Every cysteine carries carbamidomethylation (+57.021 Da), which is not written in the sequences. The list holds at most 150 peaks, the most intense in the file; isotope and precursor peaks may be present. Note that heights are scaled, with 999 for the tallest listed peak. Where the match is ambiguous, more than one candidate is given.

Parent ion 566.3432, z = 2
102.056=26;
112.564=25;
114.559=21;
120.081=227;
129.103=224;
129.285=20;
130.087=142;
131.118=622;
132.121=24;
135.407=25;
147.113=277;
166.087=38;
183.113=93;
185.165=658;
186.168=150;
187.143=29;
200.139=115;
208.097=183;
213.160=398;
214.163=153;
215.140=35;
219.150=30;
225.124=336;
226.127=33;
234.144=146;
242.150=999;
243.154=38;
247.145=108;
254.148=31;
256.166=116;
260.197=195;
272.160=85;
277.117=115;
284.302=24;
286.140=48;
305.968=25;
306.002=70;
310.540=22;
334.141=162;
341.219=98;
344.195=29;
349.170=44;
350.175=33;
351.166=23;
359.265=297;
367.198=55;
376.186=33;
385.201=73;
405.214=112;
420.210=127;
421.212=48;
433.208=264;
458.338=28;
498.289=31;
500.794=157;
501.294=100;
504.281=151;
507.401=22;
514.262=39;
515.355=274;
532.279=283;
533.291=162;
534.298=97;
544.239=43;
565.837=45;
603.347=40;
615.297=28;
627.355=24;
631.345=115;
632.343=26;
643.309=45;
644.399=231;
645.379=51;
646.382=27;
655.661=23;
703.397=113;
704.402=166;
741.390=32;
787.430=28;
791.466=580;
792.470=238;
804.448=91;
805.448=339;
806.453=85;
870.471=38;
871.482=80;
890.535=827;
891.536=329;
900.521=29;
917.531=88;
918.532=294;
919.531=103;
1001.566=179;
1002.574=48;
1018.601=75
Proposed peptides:
- IQVFEGVVLK: very high, 99%
Mods: none | Error: +1.7 ppm | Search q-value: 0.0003 | Protein: Large ribosomal subunit protein bL19 (rplS, Q18BC1) | Location: 40-49 | Organism: Clostridioides difficile | Observed mass: 1130.672 Da
Peak assignments: 102.06 is immonium E; 120.08 is immonium F; 129.10 is y1-H2O; 130.09 is y1-NH3; 147.11 is y1; 185.17 is internal-VL-CO; 186.17 is internal-VL-CO isotope; 213.16 is internal-VL; 214.16 is internal-VL isotope; 219.15 is internal-VF-CO; 225.12 is b2-NH3; 226.13 is b2-NH3 isotope; 242.15 is b2; 243.15 is b2 isotope; 247.15 is internal-VF; 256.17 is internal-GVV; 260.20 is y2; 277.12 is internal-FE; 286.14 is internal-EGV; 334.14 is internal-FEG; 341.22 is b3; 359.27 is y3; 376.19 is internal-VFE; 433.21 is internal-VFEG; 458.34 is y4; 500.79 is y9-H2O^2; 501.29 is y9-H2O^2 isotope; 515.36 is y5; 644.40 is y6; 791.47 is y7; 792.47 is y7 isotope; 890.54 is y8; 891.54 is y8 isotope; 1001.57 is y9-NH3; 1002.57 is y9-NH3 isotope; 1018.60 is y9

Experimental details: Sample source (organism): Clostridioides difficile 630. Sample conditions: strain: 630; material: spores; extract: total spore proteins, urea 8 M. Enzyme used for proteolysis: trypsin. Measured on Q Exactive HF (HCD).